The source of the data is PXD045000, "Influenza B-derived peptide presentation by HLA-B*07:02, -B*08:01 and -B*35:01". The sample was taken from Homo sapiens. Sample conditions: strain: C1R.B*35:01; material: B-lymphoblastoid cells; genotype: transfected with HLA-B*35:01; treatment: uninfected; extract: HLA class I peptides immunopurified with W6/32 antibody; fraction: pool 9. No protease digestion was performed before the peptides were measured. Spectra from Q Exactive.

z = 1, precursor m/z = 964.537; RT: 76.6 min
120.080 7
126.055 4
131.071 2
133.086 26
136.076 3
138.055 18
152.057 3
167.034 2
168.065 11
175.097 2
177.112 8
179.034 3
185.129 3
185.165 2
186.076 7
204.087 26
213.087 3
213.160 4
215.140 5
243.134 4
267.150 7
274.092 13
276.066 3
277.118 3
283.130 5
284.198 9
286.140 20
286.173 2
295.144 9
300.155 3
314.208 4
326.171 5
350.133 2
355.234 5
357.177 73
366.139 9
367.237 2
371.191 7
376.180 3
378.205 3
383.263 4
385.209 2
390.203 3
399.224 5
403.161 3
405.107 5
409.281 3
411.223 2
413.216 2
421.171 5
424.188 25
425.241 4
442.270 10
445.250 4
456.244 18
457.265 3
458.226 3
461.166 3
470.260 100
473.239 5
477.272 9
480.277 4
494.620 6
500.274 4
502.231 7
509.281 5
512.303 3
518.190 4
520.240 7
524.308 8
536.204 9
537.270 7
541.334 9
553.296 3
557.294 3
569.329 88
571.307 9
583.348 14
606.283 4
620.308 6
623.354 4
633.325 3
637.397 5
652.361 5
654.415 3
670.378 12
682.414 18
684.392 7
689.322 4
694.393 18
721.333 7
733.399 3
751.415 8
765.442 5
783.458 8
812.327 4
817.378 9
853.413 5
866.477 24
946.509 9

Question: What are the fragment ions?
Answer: y2 283.130 | b3 286.140 | b4 357.177 | b5 470.260 | b6 569.329 | b7 682.414 | b8 783.458 | y3-H2O 378.205 | y4-H2O 477.272 | a6 541.334 | a7 654.415 | internal-VAI 284.198 | internal-VLT 314.208 | internal-AVAI 355.234 | internal-VAIV 383.263 | Y immonium 136.076

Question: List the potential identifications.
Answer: DAVAIVLTY 0.99